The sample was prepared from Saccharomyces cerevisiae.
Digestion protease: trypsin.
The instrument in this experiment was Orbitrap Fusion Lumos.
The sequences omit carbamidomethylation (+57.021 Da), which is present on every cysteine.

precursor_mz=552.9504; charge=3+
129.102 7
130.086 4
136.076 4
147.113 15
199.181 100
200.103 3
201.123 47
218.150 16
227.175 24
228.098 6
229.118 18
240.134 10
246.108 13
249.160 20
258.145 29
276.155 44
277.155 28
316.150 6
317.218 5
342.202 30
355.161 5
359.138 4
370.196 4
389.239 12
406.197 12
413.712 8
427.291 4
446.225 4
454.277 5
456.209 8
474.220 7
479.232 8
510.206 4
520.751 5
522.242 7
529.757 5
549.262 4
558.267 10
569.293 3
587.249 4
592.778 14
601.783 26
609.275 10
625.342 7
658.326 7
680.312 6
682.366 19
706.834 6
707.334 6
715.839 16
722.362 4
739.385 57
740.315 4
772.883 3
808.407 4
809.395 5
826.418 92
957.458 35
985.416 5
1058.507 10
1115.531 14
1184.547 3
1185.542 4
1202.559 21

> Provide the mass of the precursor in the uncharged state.
Neutral mass: 1655.829 Da; formula: (m/z − 1.00728) × 3.

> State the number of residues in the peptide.
17 residues.

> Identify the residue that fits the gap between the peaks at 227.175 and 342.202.
That is a gap of 115.027, so it matches aspartate (D) (residue mass 115.027).

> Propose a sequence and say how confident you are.
LIDISGTMSGGGNHVAK
Reliability: firm

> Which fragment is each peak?
129.102 -> y1-H2O; 130.086 -> y1-NH3; 147.113 -> y1; 199.181 -> a2; 201.123 -> y2-NH3; 218.150 -> y2; 227.175 -> b2; 228.098 -> int. SGT-H2O; 229.118 -> int. ID; 240.134 -> int. ISG-H2O; 246.108 -> int. SGT; 258.145 -> int. ISG; 316.150 -> int. DIS; 317.218 -> y3; 342.202 -> b3; 370.196 -> y8++; 413.712 -> y9++; 454.277 -> y4; 479.232 -> y10++; 520.751 -> y11-H2O++; 529.757 -> y11++; 549.262 -> y12-H2O++; 558.267 -> y12++; 592.778 -> y13-H2O++; 601.783 -> y13++; 625.342 -> y6; 658.326 -> y14++; 682.366 -> y7; 706.834 -> y15-H2O++; 707.334 -> y15-H2O++ 13C; 715.839 -> y15++; 722.362 -> y8-NH3; 739.385 -> y8; 808.407 -> y9-H2O; 809.395 -> y9-NH3; 826.418 -> y9; 957.458 -> y10; 1058.507 -> y11; 1115.531 -> y12; 1184.547 -> y13-H2O; 1185.542 -> y13-H2O 13C; 1202.559 -> y13

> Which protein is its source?
Structural maintenance of chromosomes protein 4 (SMC4, Q12267), residues 814 to 830.